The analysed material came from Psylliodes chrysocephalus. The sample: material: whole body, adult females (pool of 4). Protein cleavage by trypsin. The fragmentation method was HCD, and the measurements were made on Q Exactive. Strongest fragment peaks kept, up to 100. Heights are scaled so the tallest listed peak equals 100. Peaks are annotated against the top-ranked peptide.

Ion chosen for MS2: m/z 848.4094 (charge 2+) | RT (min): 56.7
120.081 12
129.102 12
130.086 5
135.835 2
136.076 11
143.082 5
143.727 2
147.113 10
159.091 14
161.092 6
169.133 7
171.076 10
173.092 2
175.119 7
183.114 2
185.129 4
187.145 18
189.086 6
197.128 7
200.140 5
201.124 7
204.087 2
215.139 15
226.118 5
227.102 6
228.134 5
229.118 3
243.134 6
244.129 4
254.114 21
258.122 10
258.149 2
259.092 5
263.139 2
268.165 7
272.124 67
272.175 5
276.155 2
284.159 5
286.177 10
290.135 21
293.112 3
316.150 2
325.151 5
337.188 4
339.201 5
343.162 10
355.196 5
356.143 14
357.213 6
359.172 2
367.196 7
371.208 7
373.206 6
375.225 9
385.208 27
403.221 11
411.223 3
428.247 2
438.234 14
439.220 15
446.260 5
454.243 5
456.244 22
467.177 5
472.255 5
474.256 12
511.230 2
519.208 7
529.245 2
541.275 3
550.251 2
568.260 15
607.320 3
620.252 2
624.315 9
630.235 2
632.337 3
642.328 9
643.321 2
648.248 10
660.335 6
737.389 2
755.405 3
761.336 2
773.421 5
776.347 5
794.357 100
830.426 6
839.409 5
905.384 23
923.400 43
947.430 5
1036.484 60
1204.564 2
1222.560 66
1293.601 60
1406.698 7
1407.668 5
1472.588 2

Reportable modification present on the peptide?
No modifications to list.

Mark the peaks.
y1 +K 147.113 | y2 +E 276.155 | y3 +Y 439.220 | y4 +E 568.260 | y6 +PE 794.357 | y7 +E 923.400 | y8 +L 1036.484 | y9 +W 1222.560 | y10 +A 1293.601 | y11 +I 1406.698 | b2 +TS 189.086 | b3 +T 290.135 | b4 +I 403.221 | b5 +A 474.256 | b6 +W 660.335 | b7 +L 773.421 | y1-18 129.102 | y1-17 130.086 | y2-18 258.149 | y4-18 550.251 | y6-18 776.347 | y7-18 905.384 | y9-18 1204.564 | b2-18 171.076 | b3-18 272.124 | b4-18 385.208 | b5-18 456.244 | b6-18 642.328 | b7-18 755.405 | a2 161.092 | a4 375.225 | a5 446.260 | a6 632.337 | precursor-18^2 839.409 | internal IA 185.129 | internal TI-28 187.145 | internal TI-18 197.128 | internal TI 215.139 | internal EP 227.102 | internal LE 243.134 | internal AW 258.122 | internal EE 259.092 | internal TIA-18 268.165 | internal TIA 286.177 | internal EY 293.112 | internal EPE 356.143 | internal IAW 371.208 | internal STIA 373.206 | internal TIAW 472.255 | internal PEEY 519.208 | internal PEEYE 648.248 | Imm-Y 136.076 | Imm-W 159.091

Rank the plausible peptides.
TSTIAWLEPEEYEK
Confidence in the match: 99%
Other candidates: n/a

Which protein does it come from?
Sidoreflexin (PSYICH_LOCUS7714, A0A9P0CYQ5), residues 292 to 305.

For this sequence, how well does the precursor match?
The calculated m/z is 848.4092, so the error is +0.2 ppm.

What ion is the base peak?
m/z 794.357 is assigned as y6, that is, the last 6 residues (PEEYEK), charge 1+.

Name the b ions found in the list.
b2, b3, b4, b5, b6 and b7.